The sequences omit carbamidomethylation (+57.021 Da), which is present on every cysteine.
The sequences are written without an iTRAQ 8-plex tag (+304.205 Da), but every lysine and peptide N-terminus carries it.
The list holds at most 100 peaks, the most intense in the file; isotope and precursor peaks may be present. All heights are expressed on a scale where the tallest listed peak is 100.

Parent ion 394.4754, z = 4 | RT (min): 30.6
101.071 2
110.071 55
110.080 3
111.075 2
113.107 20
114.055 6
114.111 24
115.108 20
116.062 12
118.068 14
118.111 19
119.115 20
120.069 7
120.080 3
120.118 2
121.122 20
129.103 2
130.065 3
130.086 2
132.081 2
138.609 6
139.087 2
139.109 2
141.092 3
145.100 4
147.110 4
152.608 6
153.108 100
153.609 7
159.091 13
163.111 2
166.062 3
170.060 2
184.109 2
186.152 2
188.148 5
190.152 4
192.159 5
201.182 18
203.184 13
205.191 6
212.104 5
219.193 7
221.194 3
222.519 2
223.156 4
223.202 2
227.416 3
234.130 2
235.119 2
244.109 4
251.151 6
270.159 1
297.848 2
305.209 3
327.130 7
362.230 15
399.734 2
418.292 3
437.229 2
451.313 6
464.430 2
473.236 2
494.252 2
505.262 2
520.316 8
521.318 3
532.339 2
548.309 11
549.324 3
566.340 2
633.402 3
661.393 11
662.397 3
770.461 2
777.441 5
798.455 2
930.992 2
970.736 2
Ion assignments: 451.31: y1, 566.34: y2, 777.44: y4, 362.23: b1, 548.31: b2, 661.39: b3, 798.46: b4, 399.73: b4^2, 549.32: y2-NH3, 520.32: a2, 633.40: a3, 770.46: a4, 327.13: internal PND, 437.23: internal WLH, 110.07: immonium H, 159.09: immonium W, 305.21: whole tag, 113.11: reporter ion, 114.11: reporter ion, 115.11: reporter ion, 118.11: reporter ion, 119.12: reporter ion, 120.12: reporter ion, 121.12: reporter ion, 111.08: immonium H M+1, 521.32: a2 M+1, 662.40: b3 M+1
Peptide matches:
#1 GWLHPNDK (prob. 0.99)
Modified residues: only the fixed ones | Elemental formula: C58[13C]14H111N19[15N]2O18 | Monoisotopic mass: 1573.8826 Da | Error: -6.4 ppm | Explained intensity: 48% | Protein match: SHC-transforming protein 1 (SHC1, A0A8C2Y073) | Species: Capra hircus

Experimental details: The analysed material came from Capra hircus. The sample: strain: Anhui white goat; material: ovary; itraq mix: prepubertal and pubertal ovaries. The protease here was trypsin. The spectra were recorded on Q Exactive HF.